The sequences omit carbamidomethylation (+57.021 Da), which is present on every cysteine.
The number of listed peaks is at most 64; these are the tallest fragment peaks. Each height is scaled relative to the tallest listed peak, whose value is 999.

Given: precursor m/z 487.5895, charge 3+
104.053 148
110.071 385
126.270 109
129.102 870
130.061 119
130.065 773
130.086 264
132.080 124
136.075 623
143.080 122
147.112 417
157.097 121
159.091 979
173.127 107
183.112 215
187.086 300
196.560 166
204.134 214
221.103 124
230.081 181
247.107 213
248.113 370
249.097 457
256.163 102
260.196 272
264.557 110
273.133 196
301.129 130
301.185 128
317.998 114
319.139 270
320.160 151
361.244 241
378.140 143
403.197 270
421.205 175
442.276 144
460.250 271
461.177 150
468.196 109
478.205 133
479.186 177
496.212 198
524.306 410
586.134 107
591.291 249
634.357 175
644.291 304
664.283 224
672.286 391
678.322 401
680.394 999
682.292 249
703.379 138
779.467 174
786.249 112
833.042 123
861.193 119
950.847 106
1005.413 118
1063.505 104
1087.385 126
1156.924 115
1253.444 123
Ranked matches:
- QHETWVGVYTLK (confident)
PTMs: none
Molecular formula: C68H101N17O19
Calculated monoisotopic mass: 1459.7460 Da
Source protein: Mammalian ependymin-related protein 1 (EPDR1, A0A671X211)
Organism: Sparus aurata
Measured neutral mass: 1459.747 Da
Order taken from the database: Q1-T4, G7-V8
Peak annotations: 680.394 is y6, 159.091 is imm(W), 129.102 is y1-H2O, 136.075 is imm(Y), 249.097 is b2-NH3, 147.112 is y1, 524.306 is y4, 110.071 is imm(H), 248.113 is b2-H2O, 260.196 is y2, 130.086 is y1-NH3, 682.292 is b5, 361.244 is y3, 664.283 is b5-H2O, 496.212 is b4, 479.186 is b4-NH3, 421.205 is int GVYT, 779.467 is y7, 320.160 is int GVY, 378.140 is b3-NH3, 478.205 is b4-H2O, 157.097 is int VG, 256.163 is int VGV
Another precursor seems to contribute: HYGAGWLSMANAGK (3+, m/z 488.23): 204.134 is y2, 301.129 is b2, 460.250 is y5, 591.291 is y6, 672.286 is b6, 678.322 is y7

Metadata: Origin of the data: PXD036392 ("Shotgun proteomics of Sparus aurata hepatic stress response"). This sample is of Sparus aurata origin. Sample conditions: material: liver; trial: overcrowding; time: 54 days. Digest: trypsin. The data come from Q Exactive.